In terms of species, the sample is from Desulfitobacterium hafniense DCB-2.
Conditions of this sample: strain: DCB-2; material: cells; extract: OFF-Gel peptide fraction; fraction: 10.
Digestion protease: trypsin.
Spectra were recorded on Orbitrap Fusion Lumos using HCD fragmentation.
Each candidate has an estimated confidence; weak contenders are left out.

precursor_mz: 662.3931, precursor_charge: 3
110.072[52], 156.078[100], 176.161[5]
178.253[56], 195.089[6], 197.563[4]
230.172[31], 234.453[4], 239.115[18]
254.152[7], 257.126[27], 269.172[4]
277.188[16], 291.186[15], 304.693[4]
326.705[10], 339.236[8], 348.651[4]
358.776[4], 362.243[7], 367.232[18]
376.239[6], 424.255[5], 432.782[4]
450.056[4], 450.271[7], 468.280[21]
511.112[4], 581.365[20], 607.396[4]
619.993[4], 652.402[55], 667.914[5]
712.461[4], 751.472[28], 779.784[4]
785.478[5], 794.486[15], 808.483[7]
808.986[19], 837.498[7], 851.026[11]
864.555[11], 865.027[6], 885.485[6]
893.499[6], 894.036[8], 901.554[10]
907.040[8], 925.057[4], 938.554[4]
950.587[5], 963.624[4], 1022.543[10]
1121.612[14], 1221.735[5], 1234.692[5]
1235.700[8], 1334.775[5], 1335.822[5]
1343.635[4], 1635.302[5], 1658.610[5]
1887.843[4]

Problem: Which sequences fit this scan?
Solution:
* [+229.1629]-HTLAVLVENRPGVLTH [99%]

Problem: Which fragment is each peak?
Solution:
- imm(H), 110.072
- y1+, 156.078
- whole tag, 230.172
- y2-H2O+, 239.115
- int. PGV, 254.152
- y2+, 257.126
- b3++, 291.186
- b4++, 326.705
- a1+, 339.236
- b1+, 367.232
- b5++, 376.239
- b6++, 432.782
- b2-H2O+, 450.271
- b2+, 468.280
- b3+, 581.365
- b4+, 652.402
- b5+, 751.472
- b13++, 808.483
- b6+, 864.555
- b14++, 865.027
- y8+, 893.499
- b15-NH3++, 907.040
- b7+, 963.624
- y9+, 1022.543
- y10+, 1121.612
- y11+, 1234.692

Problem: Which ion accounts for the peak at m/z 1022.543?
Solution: m/z 1022.543 represents y9+, namely the last 9 residues (ENRPGVLTH), charge 1+.

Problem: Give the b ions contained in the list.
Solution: b1, b2, b3, b4, b5, b6, b7, b13 and b14.

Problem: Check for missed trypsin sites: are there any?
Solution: No missed sites.

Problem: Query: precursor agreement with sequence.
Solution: Using the theoretical m/z of 662.3880, one obtains an error of +7.7 ppm.